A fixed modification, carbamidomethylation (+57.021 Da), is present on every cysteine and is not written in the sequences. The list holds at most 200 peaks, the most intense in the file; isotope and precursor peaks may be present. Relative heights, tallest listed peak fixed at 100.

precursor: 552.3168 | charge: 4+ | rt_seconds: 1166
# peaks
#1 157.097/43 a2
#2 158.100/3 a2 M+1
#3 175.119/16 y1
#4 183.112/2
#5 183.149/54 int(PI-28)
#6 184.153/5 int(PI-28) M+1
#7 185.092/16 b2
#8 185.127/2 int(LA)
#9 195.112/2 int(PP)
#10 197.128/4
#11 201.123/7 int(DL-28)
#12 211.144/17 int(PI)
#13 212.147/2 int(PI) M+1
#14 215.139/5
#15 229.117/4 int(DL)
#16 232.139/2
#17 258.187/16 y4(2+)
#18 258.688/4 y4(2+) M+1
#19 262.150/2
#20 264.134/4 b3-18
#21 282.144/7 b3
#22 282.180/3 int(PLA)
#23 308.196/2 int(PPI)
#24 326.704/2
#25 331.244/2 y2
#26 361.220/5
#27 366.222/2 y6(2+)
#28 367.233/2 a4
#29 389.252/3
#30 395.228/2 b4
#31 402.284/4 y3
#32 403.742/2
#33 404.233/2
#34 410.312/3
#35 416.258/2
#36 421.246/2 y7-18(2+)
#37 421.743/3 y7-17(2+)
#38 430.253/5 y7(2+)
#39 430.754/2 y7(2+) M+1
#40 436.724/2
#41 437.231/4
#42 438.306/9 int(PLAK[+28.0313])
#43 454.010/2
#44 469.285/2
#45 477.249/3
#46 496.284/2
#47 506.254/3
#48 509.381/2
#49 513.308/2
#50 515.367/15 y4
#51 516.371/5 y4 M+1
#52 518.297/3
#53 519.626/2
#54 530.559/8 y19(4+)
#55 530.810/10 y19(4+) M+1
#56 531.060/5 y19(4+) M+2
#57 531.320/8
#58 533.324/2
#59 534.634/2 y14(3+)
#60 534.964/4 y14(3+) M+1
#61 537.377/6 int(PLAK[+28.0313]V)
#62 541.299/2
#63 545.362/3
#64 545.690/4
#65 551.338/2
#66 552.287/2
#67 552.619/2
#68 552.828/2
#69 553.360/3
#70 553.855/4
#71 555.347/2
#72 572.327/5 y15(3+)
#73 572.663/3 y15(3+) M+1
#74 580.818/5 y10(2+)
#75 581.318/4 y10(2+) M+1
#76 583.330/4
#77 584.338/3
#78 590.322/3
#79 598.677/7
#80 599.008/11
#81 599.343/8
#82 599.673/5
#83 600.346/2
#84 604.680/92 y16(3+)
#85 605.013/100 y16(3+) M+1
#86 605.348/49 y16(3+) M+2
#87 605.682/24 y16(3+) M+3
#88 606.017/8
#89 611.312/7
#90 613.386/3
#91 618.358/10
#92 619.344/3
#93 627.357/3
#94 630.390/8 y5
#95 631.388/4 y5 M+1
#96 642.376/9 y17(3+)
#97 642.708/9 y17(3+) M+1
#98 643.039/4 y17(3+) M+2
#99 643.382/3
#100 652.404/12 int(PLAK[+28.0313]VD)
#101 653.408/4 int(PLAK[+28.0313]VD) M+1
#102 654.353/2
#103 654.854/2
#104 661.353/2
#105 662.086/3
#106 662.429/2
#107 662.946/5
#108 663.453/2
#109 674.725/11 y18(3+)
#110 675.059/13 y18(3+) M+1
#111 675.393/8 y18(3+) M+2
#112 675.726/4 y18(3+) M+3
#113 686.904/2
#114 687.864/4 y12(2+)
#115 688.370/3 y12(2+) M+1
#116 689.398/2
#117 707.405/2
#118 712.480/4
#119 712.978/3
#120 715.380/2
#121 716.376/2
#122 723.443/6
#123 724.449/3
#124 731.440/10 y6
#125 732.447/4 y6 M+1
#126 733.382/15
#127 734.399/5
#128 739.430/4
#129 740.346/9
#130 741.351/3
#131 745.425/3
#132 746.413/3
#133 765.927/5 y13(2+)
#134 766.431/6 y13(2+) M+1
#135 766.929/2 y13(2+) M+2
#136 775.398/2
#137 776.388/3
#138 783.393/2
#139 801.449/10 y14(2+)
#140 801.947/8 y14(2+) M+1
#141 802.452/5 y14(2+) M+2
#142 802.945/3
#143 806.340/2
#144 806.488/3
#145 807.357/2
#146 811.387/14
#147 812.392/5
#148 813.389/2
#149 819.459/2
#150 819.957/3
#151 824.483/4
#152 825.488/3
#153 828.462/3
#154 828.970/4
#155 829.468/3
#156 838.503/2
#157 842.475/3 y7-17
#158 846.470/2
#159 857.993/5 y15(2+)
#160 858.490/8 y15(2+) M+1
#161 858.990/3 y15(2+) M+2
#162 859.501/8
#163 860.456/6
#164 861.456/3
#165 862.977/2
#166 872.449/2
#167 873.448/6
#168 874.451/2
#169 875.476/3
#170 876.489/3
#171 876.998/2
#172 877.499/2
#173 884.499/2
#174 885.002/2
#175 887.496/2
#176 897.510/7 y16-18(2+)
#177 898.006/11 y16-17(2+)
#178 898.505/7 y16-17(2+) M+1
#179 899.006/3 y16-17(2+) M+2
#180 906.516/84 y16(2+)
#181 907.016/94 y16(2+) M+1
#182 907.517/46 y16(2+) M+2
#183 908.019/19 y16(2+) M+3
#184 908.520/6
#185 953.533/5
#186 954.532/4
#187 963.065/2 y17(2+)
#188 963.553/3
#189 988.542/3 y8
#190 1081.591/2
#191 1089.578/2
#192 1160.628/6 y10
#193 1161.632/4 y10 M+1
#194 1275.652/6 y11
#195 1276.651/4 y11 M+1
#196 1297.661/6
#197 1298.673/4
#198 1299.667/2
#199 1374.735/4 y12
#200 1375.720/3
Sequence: SPPIPLAK[+28.0313]VDATEQTDLAK[+28.0313]R
ID confidence: strong, 90%
Other contenders: -
Mods: dimethylation on K8 and dimethylation on K19; Monoisotopic mass: 2205.2369 Da; Mass error: +0.5 ppm; Backbone bonds with an ion: 18 of 19; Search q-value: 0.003; Source protein: Protein disulfide-isomerase A4 (Pdia4, P08003); Taxon: Mus musculus; Observed mass: 2205.238 Da

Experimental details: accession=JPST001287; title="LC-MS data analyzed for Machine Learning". Species: Mus musculus. The sample: strain: C57BL/6; material: liver; health: healthy adult male; extract: tryptic and Lys-C peptides; mix: light and heavy dimethyl-labelled liver digest 1:1. The digestion used trypsin. Data were collected on Q Exactive.